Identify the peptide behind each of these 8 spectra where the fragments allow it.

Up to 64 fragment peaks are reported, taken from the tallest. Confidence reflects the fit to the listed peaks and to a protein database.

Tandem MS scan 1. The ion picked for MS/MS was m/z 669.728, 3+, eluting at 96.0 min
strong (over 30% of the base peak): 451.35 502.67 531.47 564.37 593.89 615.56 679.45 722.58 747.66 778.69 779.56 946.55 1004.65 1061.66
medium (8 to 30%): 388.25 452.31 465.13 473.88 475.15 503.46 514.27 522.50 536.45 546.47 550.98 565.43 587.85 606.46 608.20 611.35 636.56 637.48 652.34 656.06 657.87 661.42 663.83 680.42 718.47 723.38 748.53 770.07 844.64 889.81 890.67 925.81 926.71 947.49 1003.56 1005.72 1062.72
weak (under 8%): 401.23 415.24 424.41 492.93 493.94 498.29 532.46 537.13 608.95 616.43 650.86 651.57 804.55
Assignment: VEGDLK[TMTpro]GPEVDIK[TMTpro]
ID confidence: 50%
Other contenders: VEGDLK[TMTpro]GPEVDLK[TMTpro], 50%
Leucine and isoleucine cannot be told apart here.
Ions assigned for the first candidate: y1 = 451.35; y2 = 564.37; y3 = 679.45; y6 = 1004.65; y7 = 1061.66; y7^2 = 531.47; y8^2 = 747.66; y11^3 = 593.89; b4 = 401.23; b5 = 514.27; b6 = 946.55; b6^2 = 473.88; b7 = 1003.56; b8^2 = 550.98; b9^2 = 615.56; b11^2 = 722.58; y3-18 = 661.42; b9-18^2 = 606.46; b10-18^2 = 656.06; b12-18^2 = 770.07; y6^2 or b7^2 = 502.67; y4 or b12^2 = 778.69; precursor-18^3 = 663.83; y1 isotope = 452.31; y2 isotope = 565.43; y3 isotope = 680.42; b6 isotope = 947.49; y6 isotope = 1005.72; y7 isotope = 1062.72

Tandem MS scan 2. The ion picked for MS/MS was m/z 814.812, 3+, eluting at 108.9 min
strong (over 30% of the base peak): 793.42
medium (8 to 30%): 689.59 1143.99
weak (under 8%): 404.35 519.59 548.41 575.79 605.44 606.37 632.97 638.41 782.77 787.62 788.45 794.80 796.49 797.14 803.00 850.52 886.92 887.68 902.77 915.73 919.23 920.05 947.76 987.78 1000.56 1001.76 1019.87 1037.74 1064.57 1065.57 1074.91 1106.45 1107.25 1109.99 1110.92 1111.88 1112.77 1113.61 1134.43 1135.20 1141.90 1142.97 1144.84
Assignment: [TMTpro]-VSM[Oxidation]PDVDLNLK[TMTpro]GPK[TMTpro] as its M+1 isotope
ID confidence: 85%
Other contenders: none
Ions assigned: y2 = 548.41; y3 = 605.44; y7^2 = 689.59; y11^2 = 902.77; b7 = 1064.57; b11^2 = 919.23; b12^2 = 947.76; y9-18^2 = 787.62; y3 isotope = 606.37; b7 isotope = 1065.57

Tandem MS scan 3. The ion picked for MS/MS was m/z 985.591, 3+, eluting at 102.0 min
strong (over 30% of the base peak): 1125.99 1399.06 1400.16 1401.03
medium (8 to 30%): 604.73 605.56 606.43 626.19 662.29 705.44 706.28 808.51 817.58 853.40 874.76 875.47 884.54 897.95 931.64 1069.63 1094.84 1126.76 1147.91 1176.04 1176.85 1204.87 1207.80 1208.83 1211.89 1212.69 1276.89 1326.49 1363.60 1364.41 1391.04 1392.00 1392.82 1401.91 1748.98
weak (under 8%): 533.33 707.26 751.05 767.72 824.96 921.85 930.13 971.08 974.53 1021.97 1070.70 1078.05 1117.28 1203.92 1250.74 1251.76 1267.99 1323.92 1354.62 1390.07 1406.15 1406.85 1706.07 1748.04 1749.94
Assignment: unknown

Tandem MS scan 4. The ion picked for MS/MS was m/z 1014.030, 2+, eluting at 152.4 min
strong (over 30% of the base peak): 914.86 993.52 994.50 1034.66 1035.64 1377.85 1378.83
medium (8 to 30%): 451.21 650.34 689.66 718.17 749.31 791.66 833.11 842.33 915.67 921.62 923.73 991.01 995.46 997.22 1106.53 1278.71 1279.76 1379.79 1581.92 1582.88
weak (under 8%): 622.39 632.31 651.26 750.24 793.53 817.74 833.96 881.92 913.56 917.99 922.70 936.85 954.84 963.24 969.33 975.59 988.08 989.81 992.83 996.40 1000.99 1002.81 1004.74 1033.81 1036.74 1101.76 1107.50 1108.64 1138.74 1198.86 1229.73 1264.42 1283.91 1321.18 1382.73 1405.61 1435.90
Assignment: [TMTpro]-AFVGNQLPFVGFTYY
ID confidence: 99%
Other contenders: none
Ions assigned: y5 = 650.34; y6 = 749.31; y8 = 993.52; y9 = 1106.53; y12 = 1405.61; b3 = 622.39; b5 = 793.53; b6 = 921.62; b7 = 1034.66; b9 = 1278.71; b10 = 1377.85; b12 = 1581.92; y5-18 = 632.31; y8-18 = 975.59; y5 isotope = 651.26; y6 isotope = 750.24; b6 isotope = 922.70; y8 isotope = 994.50; b7 isotope = 1035.64; y9 isotope = 1107.50; b10 isotope = 1378.83; b12 isotope = 1582.88

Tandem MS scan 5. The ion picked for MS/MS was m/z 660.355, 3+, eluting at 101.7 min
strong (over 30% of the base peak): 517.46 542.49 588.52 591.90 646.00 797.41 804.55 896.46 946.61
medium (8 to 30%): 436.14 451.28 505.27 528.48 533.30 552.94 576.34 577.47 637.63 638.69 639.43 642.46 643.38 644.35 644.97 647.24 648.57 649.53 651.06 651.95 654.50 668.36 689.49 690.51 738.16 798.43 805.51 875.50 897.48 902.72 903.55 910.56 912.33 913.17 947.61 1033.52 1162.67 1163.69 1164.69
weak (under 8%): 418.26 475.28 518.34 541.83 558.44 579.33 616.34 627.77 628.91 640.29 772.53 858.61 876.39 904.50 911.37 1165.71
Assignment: [TMTpro]-GITIN[Deamidated]AAHVEYSTAAR
ID confidence: 99%
Other contenders: none
Ions assigned: y4 = 418.26; y5 = 505.27; y6 = 668.36; y7 = 797.41; y8 = 896.46; y9 = 1033.52; y9^2 = 517.46; y10^2 = 552.94; y11^2 = 588.52; y12^2 = 646.00; b2 = 475.28; b3 = 576.34; b4 = 689.49; b5 = 804.55; b6 = 875.50; b7 = 946.61; b8^2 = 542.49; b9^2 = 591.90; b11^2 = 738.16; y11-18^2 = 579.33; b3-18 = 558.44; b9-18 = 1164.69; b12-18^2 = 772.53; precursor-18^3 = 654.50; b4 isotope = 690.51; y7 isotope = 798.43; b5 isotope = 805.51; b6 isotope = 876.39; y8 isotope = 897.48; b7 isotope = 947.61

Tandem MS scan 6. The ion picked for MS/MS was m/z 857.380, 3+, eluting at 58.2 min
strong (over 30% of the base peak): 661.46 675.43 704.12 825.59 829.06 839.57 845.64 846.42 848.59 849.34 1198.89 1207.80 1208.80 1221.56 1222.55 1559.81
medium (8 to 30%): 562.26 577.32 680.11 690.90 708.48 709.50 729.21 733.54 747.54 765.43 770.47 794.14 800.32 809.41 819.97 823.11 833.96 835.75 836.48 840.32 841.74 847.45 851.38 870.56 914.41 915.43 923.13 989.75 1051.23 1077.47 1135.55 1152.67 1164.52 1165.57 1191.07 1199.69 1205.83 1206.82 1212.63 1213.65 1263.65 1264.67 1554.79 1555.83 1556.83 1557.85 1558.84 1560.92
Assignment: [TMTpro]-GGGSYGSGGGGGGHGSYGSGSSSGGYR
ID confidence: 90%
Other contenders: none
Ions assigned: y8 = 770.47; y10 = 914.41; y11 = 1077.47; y12 = 1164.52; y13 = 1221.56; y14^2 = 680.11; y15^2 = 708.48; y18^2 = 794.14; y22^2 = 923.13; b7 = 870.56; b13 = 1212.63; b14^2 = 675.43; b15^2 = 704.12; b16^2 = 747.54; b17^2 = 829.06; b26^2 = 1198.89; b17-18^2 = 819.97; b18-18^2 = 848.59; y17^2 or b6-18 = 765.43; y10 isotope = 915.43; b13 isotope = 1213.65; y13 isotope = 1222.55

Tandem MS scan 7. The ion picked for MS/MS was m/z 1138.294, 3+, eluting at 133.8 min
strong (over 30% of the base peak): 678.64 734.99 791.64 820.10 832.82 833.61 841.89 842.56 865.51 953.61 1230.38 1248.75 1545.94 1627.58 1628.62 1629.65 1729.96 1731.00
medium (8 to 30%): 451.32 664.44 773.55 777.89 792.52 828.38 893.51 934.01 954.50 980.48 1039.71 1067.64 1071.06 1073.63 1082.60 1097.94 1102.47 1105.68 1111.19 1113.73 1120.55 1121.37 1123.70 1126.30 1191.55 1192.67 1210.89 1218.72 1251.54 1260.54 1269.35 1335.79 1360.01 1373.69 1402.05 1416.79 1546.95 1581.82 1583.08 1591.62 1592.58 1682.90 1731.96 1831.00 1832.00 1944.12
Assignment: [TMTpro]-ASFGATGGPPAHLLTPSPLSGPGGSSLLEK[TMTpro] as its M+1 isotope
ID confidence: 99%
Other contenders: none
Ions assigned: y1 = 451.32; y5 = 893.51; y6 = 980.48; y9 = 1191.55; y10 = 1248.75; y11 = 1335.79; y13 = 1545.94; y13^2 = 773.55; y15 = 1729.96; y15^2 = 865.51; y16 = 1831.00; y17 = 1944.12; y19^2 = 1097.94; y22^2 = 1230.38; y26^2 = 1373.69; y27^2 = 1402.05; b8 = 953.61; b11 = 1218.72; b12^2 = 678.64; b13^2 = 734.99; b14 = 1581.82; b14^2 = 791.64; b15 = 1682.90; b15^2 = 841.89; b17^2 = 934.01; b20^2 = 1082.60; b21^2 = 1111.19; b25^2 = 1260.54; b28^2 = 1416.79; b20-18^2 = 1073.63; b8 isotope = 954.50; y9 isotope = 1192.67; y13 isotope = 1546.95; y15 isotope = 1731.00; y16 isotope = 1832.00

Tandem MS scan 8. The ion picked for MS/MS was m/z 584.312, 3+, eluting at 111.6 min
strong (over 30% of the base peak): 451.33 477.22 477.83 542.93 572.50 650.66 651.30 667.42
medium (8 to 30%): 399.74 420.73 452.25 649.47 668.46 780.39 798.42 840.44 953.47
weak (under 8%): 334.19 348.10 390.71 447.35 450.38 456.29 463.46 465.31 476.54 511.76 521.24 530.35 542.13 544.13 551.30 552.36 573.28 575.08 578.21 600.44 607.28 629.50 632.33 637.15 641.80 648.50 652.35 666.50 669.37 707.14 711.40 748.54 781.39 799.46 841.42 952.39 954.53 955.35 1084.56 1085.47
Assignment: [TMTpro]-DYQELMN[Deamidated]TK[TMTpro]
ID confidence: 98%
Other contenders: none
Ions assigned: y1 = 451.33; y2 = 552.36; y3 = 667.42; y3^2 = 334.19; y4 = 798.42; y4^2 = 399.74; y5^2 = 456.29; y8^2 = 666.50; b3 = 711.40; b4 = 840.44; b4^2 = 420.73; b5 = 953.47; b5^2 = 477.22; b6 = 1084.56; b6^2 = 542.93; b8^2 = 650.66; y3-18 = 649.47; y4-18 = 780.39; y4-18^2 = 390.71; y5-18^2 = 447.35; y1 isotope = 452.25; y3 isotope = 668.46; y4 isotope = 799.46; b4 isotope = 841.42; b5 isotope = 954.53; b6 isotope = 1085.47

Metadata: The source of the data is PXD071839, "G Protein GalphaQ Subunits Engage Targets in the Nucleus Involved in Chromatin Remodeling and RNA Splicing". In terms of species, the sample is from Homo sapiens. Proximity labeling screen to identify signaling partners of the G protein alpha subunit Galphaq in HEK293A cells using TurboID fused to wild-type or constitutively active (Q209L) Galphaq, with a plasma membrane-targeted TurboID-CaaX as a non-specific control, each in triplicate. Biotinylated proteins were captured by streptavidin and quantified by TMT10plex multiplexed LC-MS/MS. Enzyme: trypsin. Mass spectrometer: Orbitrap Fusion. Fragmentation method: CID. MS2 resolution: low (0.5 m/z tolerance).